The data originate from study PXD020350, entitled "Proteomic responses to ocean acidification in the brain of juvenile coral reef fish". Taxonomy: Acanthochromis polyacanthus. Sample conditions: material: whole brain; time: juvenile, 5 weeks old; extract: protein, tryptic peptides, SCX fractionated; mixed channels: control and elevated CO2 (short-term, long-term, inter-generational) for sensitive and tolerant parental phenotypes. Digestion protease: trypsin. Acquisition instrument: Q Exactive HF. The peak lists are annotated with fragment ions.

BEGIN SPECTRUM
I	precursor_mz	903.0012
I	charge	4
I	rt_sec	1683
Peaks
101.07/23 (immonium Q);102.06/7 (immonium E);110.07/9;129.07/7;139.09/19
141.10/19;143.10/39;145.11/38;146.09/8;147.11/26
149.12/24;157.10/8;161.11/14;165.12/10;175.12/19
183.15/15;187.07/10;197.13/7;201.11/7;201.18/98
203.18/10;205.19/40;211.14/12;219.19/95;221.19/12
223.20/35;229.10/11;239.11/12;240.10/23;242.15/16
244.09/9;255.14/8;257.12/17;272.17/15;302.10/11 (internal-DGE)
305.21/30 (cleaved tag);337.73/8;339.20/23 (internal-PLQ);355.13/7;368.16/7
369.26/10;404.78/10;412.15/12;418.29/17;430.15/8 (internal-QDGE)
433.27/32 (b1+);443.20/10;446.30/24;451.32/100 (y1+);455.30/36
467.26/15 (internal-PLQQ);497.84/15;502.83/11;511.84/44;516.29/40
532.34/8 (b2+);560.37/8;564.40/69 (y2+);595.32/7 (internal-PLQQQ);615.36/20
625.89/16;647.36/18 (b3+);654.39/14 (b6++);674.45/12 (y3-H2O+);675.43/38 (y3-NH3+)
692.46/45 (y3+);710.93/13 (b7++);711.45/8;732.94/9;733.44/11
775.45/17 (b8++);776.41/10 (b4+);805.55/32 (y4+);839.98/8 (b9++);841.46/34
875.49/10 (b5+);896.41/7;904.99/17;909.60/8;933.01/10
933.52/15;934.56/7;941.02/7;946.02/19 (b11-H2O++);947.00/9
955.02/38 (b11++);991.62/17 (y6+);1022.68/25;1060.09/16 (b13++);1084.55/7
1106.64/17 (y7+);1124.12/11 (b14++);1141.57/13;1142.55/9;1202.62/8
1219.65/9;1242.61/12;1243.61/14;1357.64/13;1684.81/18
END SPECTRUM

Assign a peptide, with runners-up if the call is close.
[+304.2054]-QVDEVK[+304.2054]LEEETPLQQQDGEIQLK[+304.2054], 99%
Probable co-eluting peptide: [+304.2054]-K[+304.2054]ATIPMVDTGENPEVPFPR (3+, m/z 902.83): y1+ 175.12, y2+ 272.17, y4+ 516.29, y5+ 615.36, y7+ 841.46, b3+ 909.60, b4+ 1022.68, y9+ 1084.55, y10+ 1141.57, y11+ 1242.61, y12+ 1357.64, y15+ 1684.81